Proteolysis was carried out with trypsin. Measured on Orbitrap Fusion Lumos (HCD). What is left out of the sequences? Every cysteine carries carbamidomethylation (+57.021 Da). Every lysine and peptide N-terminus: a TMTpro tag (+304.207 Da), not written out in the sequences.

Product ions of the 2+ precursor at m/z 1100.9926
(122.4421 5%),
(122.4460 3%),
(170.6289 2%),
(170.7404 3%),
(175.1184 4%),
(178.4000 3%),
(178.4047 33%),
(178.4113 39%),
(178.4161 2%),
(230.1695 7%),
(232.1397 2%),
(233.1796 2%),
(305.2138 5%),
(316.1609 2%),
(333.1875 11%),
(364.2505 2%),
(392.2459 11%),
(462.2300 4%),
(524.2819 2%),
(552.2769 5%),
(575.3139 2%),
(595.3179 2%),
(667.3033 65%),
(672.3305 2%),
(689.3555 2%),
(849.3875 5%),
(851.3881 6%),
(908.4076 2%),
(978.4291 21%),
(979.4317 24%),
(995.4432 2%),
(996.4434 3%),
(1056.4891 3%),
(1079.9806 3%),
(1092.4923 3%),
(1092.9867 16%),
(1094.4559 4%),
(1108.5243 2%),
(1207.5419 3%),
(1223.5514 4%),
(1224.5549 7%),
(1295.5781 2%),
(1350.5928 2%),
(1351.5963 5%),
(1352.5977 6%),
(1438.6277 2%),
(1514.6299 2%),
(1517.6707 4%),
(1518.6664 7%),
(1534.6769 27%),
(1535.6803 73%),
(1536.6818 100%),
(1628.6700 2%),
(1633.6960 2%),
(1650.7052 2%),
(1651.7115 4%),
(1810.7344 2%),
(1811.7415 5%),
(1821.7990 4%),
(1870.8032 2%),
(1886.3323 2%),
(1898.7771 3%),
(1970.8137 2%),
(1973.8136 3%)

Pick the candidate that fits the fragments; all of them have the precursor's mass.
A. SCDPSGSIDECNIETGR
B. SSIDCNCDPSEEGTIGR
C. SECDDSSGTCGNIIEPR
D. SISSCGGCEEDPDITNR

A, which is SCDPSGSIDECNIETGR.

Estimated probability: 99%
Annotated peaks:
* 175.1184 = y1
* 232.1397 = y2
* 305.2138 = cleaved tag
* 316.1609 = y3-17
* 333.1875 = y3
* 364.2505 = a1
* 392.2459 = b1
* 462.2300 = y4
* 524.2819 = a2
* 552.2769 = b2
* 575.3139 = y5
* 667.3033 = b3
* 672.3305 = y6-17
* 689.3555 = y6
* 849.3875 = y7
* 851.3881 = b5
* 908.4076 = b6
* 978.4291 = y8
* 979.4317 = y8 isotope
* 995.4432 = b7
* 996.4434 = b7 isotope
* 1108.5243 = b8
* 1223.5514 = b9
* 1350.5928 = y12
* 1352.5977 = b10
* 1534.6769 = y14